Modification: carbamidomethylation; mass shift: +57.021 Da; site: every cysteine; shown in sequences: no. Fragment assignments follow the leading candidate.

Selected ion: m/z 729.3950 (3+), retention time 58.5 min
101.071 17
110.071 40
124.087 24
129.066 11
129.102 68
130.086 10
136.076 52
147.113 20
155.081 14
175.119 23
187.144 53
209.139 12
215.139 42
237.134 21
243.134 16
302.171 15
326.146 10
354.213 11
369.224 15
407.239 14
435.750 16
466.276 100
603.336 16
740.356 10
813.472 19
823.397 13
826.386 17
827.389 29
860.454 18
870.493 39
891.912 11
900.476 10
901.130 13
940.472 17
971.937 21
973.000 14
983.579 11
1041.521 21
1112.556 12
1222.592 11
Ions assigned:
  101.07 Q immonium
  110.07 H immonium
  175.12 y1
  302.17 y5^2
  369.22 y3
  407.24 y7^2
  435.75 y8^2
  466.28 y4
  603.34 y5
  813.47 y7
  860.45 b17^2
  870.49 y8
  900.48 b9
  983.58 y9
Candidate: KLASQGDSISSQLGPIHPPPR via the M+1 peak
P(correct): 90%
PTMs: none | Calculated monoisotopic mass: 2184.1651 Da | Protein match: Far upstream element-binding protein 2 (KHSRP, Q92945) | Residues: 122-142 | Protein's organism: Homo sapiens | Order taken from the database: K1-I9, S10-Q12, P15-I16

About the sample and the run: This sample is of Homo sapiens origin. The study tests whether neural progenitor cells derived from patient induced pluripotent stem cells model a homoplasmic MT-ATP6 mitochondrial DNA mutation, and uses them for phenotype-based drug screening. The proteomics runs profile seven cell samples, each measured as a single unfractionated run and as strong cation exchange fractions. Sample details: method: strong cation exchange fractionation; extract: strong cation exchange peptide fraction; fraction: SCX fraction X. The proteins underwent trypsin digestion. The peptide ions were fragmented by HCD.